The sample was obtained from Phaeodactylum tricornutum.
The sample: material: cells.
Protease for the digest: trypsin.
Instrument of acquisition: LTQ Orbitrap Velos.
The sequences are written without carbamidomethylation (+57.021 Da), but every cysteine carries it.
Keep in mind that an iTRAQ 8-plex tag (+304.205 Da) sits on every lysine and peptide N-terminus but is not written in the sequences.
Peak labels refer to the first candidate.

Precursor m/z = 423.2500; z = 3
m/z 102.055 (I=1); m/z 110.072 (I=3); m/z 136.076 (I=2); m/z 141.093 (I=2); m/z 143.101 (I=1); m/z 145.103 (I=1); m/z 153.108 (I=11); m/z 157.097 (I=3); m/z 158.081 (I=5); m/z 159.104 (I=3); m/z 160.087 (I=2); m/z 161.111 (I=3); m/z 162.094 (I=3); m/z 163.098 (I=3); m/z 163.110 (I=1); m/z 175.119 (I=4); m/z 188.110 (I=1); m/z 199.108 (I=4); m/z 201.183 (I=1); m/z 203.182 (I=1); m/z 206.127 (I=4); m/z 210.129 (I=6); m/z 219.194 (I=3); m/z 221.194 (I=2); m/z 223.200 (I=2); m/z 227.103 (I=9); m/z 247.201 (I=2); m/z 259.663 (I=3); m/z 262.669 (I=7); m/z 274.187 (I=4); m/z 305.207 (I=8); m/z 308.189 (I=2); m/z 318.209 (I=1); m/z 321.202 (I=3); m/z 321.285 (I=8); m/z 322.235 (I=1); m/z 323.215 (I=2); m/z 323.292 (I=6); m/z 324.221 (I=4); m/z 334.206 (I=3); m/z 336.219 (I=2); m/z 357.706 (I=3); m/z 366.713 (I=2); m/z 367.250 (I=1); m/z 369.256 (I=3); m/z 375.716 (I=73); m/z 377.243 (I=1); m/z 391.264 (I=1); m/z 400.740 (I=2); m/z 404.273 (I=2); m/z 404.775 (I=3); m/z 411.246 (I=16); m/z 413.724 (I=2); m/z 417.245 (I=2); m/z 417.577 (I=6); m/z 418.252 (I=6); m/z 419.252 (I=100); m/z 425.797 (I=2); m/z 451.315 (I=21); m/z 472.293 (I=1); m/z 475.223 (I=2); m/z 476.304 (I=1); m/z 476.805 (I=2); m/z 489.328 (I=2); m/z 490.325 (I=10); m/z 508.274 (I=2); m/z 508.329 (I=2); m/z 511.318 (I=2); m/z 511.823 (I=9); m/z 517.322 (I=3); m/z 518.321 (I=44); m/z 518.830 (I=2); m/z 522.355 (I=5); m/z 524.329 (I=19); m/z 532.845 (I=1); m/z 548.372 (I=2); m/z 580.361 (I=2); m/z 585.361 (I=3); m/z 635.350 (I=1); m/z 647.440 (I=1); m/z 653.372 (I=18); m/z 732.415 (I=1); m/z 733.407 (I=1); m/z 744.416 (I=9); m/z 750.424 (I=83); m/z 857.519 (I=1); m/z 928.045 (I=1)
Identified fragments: 175.119 y1 +R, 274.187 y2 +V, 411.246 y3 +H, 206.127 y3²⁺, 524.329 y4 +I, 262.669 y4²⁺, 653.372 y5 +E, 750.424 y6 +P, 375.716 y6²⁺, 419.252 b1 +N, 518.321 b2 +V, 744.416 b4 +PE, 732.415 y6-H2O, 366.713 y6-H2O²⁺, 391.264 a1, 490.325 a2, 417.245 precursor-H2O³⁺, 417.577 precursor-NH3³⁺, 199.108 int. PE-CO, 227.103 int. PE, 102.055 imm. E, 110.072 imm. H
Top candidate: NVPEIHVR
Assignment confidence: very strong, 99%
Molecular formula: C49[13C]7H94N17[15N]O15
Organism: Phaeodactylum tricornutum
Observed mass: 1266.728 Da